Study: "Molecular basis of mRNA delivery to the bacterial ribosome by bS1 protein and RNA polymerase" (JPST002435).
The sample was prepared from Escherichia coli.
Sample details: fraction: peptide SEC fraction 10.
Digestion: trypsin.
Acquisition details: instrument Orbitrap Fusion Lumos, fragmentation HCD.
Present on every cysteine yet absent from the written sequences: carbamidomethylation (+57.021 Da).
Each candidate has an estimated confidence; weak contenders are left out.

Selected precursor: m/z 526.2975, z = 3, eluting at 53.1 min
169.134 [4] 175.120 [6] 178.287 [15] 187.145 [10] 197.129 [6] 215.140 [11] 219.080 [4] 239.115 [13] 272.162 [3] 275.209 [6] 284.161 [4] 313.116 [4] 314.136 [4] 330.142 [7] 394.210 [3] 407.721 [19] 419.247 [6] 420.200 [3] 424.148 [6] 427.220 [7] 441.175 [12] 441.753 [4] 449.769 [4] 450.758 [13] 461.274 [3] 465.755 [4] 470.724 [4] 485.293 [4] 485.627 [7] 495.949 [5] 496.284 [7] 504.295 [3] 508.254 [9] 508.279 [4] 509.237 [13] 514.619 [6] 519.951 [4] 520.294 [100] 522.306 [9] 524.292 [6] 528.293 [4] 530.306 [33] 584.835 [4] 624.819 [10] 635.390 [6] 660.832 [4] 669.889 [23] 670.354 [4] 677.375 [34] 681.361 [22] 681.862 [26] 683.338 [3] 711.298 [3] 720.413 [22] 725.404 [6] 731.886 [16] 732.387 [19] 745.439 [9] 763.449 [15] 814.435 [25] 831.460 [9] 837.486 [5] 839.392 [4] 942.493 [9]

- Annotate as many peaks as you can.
  175.120 y1 +R; 530.306 y5; 677.375 y6 +F; 814.435 y7 +H; 407.721 y7++; 942.493 y8 +Q; 528.293 y9++ +L; 584.835 y10++ +L; 669.889 y12++ +GL; 720.413 y13++ +T; 239.115 b2 +HT; 522.306 b5 +GLL; 635.390 b6 +L; 763.449 b7 +Q; 450.758 b8++ +H; 524.292 b9++ +F; 504.295 b5-H2O; 745.439 b7-H2O; 441.753 b8-H2O++; 520.294 precursor-H2O+++; 272.162 internal TGL

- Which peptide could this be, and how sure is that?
    HTGLLLQHFGINAR (confidence 99%)

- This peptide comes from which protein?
  Ribosomal RNA small subunit methyltransferase I (rsmI, P67088), residues 48 to 61.

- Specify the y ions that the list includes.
  y1, y5, y6, y7, y8, y9, y10, y12 and y13.

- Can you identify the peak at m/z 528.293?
  You are looking at y9++ at m/z 528.293, which corresponds to the last 9 residues (LQHFGINAR), charge 2+.

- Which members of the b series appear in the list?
  b2, b5, b6, b7, b8 and b9.